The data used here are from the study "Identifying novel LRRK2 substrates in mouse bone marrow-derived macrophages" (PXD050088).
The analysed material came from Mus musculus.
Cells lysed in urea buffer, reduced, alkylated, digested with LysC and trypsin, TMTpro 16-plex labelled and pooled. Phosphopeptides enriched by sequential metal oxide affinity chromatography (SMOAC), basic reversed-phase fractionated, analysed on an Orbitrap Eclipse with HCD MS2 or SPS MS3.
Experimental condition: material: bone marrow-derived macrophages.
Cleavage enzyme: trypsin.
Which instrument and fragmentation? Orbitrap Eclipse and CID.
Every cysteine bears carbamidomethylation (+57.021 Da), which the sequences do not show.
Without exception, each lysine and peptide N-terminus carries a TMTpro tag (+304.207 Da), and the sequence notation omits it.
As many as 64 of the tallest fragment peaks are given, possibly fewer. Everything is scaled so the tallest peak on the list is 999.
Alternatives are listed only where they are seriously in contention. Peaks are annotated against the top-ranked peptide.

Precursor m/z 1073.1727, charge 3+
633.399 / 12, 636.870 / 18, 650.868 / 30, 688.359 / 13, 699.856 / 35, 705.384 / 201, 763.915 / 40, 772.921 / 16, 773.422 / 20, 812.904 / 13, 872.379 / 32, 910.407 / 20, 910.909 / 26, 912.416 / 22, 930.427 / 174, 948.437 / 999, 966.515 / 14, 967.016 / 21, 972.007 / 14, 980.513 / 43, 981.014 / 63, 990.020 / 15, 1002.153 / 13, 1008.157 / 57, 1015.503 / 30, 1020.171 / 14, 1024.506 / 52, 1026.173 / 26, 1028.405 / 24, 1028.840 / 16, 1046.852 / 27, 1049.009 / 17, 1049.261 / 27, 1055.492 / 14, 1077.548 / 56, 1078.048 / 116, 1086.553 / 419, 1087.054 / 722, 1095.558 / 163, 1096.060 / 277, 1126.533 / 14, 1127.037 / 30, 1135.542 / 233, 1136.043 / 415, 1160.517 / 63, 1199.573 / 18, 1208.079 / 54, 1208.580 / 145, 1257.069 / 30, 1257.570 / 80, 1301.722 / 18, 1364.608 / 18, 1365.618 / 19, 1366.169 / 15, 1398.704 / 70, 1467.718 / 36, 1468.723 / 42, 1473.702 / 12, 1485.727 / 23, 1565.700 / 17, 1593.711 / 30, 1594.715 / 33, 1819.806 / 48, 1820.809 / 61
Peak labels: 650.868 is b9-98^2+, 688.359 is b3-17, 699.856 is b9^2+, 705.384 is b3, 763.915 is b11-98^2+, 812.904 is b11^2+, 872.379 is b4, 910.407 is y18^2+, 910.909 is y18^2+ isotope, 930.427 is y9-18, 948.437 is y9, 980.513 is b16-98^2+, 981.014 is b16-98^2+ isotope, 1086.553 is b18-98^2+, 1087.054 is b18-98^2+ isotope, 1126.533 is b18-18^2+, 1127.037 is b18-17^2+, 1135.542 is b18^2+, 1136.043 is b18^2+ isotope, 1160.517 is y11, 1208.079 is y24-98^2+, 1208.580 is y24-98^2+ isotope, 1257.069 is y24^2+, 1257.570 is y24^2+ isotope, 1364.608 is y13, 1365.618 is y13 isotope, 1398.704 is b9, 1593.711 is y16, 1594.715 is y16 isotope, 1819.806 is y18, 1820.809 is y18 isotope
Candidate: REDS(+79.97)RGSLIPEGATGFPDPGSTSENTR (prob. 0.50); REDSRGS(+79.97)LIPEGATGFPDPGSTSENTR (prob. 0.40)
Source protein: Dedicator of cytokinesis protein 11 (Dock11, A2AF47)
Position in protein: 1234-1260
Precursor neutral mass: 3216.496 Da